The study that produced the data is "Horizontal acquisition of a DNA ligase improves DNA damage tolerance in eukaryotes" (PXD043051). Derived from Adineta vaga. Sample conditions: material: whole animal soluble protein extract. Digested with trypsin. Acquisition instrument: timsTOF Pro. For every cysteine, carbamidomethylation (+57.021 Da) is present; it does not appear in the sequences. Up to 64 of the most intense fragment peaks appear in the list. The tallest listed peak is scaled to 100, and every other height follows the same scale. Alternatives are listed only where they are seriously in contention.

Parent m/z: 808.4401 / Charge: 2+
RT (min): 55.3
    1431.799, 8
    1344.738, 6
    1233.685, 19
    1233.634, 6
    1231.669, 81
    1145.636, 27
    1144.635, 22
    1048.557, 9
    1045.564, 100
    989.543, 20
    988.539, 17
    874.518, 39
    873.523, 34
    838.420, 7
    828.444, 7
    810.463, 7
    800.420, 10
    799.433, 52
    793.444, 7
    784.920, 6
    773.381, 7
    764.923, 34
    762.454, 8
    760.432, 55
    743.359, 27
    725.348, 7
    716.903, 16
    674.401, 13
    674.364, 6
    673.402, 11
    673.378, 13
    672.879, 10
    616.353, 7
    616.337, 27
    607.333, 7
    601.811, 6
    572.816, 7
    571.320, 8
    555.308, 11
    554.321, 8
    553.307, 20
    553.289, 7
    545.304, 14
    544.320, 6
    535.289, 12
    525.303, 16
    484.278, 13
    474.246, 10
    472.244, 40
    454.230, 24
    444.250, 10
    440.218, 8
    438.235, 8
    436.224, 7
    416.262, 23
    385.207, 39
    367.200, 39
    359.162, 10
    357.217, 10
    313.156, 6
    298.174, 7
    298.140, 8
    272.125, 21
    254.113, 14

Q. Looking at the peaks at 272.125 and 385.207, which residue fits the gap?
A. The spacing of 113.082 matches leucine or isoleucine (L/I), whose residue mass is 113.084.

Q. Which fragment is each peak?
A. y4 at 416.262; y5 at 545.304; y6 at 673.402; y7 at 760.432; y8 at 873.523; y9 at 988.539; y10 at 1045.564; y11 at 1144.635; y11^2+ at 572.816; y12 at 1231.669; y12^2+ at 616.337; y13 at 1344.738; y13^2+ at 672.879; y14 at 1431.799; y15^2+ at 764.923; b3 at 272.125; b4 at 385.207; b5 at 472.244; b8 at 743.359; y12-H2O^2+ at 607.333; b3-H2O at 254.113; b4-H2O at 367.200; b5-H2O at 454.230; b8-H2O at 725.348; a4 at 357.217; a5 at 444.250; precursor-H2O^2+ at 799.433; int PSL at 298.174; int PSLSV at 484.278; y13^2+ iso1 at 673.378; y9 iso1 at 989.543; y11 iso1 at 1145.636

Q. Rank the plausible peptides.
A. SPSLSVGDISKEIGAR (0.99)

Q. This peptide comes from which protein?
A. HMG box domain-containing protein (IZO911_LOCUS7161, A0A814CCR4, Adineta steineri), residues 40 to 55; it is shared, with other genes numbering 4.

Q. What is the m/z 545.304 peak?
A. Peak at m/z 545.304, assigned y5: the last 5 residues (EIGAR), charge 1+.

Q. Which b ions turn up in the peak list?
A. b3, b4, b5 and b8.